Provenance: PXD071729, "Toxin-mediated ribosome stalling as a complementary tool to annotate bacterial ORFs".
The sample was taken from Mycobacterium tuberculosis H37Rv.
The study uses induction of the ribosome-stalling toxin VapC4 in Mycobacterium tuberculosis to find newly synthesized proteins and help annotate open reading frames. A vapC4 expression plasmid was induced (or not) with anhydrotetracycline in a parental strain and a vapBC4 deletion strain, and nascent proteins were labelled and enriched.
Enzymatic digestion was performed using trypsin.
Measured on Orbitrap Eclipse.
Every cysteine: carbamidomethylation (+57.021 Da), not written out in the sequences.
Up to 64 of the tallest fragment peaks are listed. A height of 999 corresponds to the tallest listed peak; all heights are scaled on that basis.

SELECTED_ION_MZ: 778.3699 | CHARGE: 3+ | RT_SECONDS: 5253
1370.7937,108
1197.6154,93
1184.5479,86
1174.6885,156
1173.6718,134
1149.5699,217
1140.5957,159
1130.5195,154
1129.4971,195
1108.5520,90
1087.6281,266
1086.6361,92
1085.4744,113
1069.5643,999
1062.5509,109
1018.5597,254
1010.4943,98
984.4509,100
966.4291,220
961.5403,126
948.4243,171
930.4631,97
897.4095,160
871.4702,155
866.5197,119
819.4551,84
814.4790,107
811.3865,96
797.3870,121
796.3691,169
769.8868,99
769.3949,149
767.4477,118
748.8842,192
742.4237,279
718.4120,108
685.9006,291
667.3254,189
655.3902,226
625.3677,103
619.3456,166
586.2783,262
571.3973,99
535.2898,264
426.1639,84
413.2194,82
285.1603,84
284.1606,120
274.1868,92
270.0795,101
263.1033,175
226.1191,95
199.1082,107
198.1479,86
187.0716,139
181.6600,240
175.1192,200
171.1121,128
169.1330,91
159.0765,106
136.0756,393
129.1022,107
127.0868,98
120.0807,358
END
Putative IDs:
1) HGPFFPQCGGVSDQTVTELTR (confidence 0.90)
Error: -1.2 ppm; Backbone bonds with an ion: 9 of 20; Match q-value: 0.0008; From protein: Putative lipoprotein LprB (lprB, P9WK53); Position in protein: 48-68; Order not fixed by the main ion series: H1-F5, P6-Q7, C8-G10, D13-Q14, T17-T20
Assignments: 120.0807 is imm(F); 175.1192 is y1; 586.2783 is b5; 619.3456 is y5; 718.4120 is y6; 811.3865 is b7; 819.4551 is y7; 1062.5509 is y9; 1085.4744 is b10; 1149.5699 is y10; 1184.5479 is b11
Probable second peptide in the scan: IAAAAGAVAAVAEQAPTESPAAAAVR, 3+, precursor 778.75. Ions: 274.1868 is y2; 625.3677 is b8; 655.3902 is y7; 742.4237 is y8; 767.4477 is b10; 871.4702 is y9; 1069.5643 is y11